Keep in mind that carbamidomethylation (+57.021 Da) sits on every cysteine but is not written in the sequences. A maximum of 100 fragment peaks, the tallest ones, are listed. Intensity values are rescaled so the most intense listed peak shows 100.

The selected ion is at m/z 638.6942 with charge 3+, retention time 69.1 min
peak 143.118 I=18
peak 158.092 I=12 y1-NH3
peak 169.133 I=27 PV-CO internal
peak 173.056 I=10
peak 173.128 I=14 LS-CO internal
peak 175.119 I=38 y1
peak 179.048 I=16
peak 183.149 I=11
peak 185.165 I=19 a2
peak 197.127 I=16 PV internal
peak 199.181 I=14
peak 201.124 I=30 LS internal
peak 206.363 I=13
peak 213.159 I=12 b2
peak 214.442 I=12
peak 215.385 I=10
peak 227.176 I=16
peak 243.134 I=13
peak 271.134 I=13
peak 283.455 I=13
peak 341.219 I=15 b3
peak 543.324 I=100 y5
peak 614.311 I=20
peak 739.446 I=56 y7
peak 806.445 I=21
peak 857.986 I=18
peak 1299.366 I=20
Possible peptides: {"LVQGSVLSIDYPVPSAIR": "very likely"}
Modified residues: none
Molecular formula: C87H144N22O26
Precursor mass error: -0.8 ppm
Protein match: Chitin synthase (MMYC01_202955, A0A175WFC6)
Protein's organism: Madurella mycetomatis
Observed mass: 1913.061 Da
Order taken from the database: L1-V2, G4-Y11, P12-V13, P14-I17

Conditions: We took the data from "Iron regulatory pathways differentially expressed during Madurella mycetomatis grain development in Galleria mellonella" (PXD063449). The origin of the sample is Madurella mycetomatis. Recorded for this sample: strain: MM55; material: mycelia; treatment: iron limitation; time: 7 days; medium: iron-deplete yeast nitrogen base with glucose and glutamine, pH 6.5; extract: SDS lysate, FASP tryptic digest. Proteins were cut into peptides with trypsin. Tandem mass spectra were obtained on Q Exactive by means of HCD fragmentation.